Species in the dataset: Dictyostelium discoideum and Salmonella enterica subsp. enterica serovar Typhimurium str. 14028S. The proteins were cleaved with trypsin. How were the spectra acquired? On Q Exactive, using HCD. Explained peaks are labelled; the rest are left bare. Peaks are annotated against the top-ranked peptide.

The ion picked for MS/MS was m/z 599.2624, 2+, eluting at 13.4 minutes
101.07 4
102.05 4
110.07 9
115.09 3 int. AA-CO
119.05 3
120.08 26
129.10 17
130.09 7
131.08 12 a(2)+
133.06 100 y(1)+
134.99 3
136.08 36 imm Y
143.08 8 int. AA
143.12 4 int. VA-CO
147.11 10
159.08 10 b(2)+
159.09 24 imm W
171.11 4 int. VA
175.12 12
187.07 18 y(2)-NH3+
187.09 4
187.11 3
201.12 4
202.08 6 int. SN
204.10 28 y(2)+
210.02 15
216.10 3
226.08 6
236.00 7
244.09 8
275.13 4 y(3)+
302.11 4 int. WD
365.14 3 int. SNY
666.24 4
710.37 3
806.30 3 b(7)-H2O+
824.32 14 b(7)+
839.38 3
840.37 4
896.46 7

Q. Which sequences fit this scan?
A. SAWDSNYVAAN - 99%

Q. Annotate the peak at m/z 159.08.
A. At m/z 159.08: b(2)+, corresponding to the first 2 residues (SA), charge 1+.